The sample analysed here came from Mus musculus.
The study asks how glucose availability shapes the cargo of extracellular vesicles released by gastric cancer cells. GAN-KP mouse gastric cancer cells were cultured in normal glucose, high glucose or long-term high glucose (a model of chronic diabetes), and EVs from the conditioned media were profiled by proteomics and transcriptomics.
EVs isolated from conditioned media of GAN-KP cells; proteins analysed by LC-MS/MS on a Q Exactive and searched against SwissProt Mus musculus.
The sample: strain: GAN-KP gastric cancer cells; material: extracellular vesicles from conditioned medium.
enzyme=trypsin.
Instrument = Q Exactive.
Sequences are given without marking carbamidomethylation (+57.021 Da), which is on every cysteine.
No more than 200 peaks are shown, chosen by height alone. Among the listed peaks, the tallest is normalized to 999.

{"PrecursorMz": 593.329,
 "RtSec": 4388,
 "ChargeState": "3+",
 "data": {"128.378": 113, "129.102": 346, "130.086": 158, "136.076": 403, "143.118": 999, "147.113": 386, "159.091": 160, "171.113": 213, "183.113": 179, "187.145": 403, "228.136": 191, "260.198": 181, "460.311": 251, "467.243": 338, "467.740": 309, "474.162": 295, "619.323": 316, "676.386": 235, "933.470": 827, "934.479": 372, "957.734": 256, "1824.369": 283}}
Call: GPGLFFILPCTDSLIK
Chance of being right: 90%
Molecular formula: C84H132N18O22S | Matched intensity: 78% | Protein's organism: Mus musculus
Peak assignments: int GL-CO 143.12, y8 933.47, y3++ 187.15, y1 147.11, y8 isotope 934.48, y1-H2O 129.10, y8++ 467.24, b6 619.32, y8++ isotope 467.74, int PCTD 474.16, y4 460.31, y6 676.39, int GL 171.11, y2 260.20, y1-NH3 130.09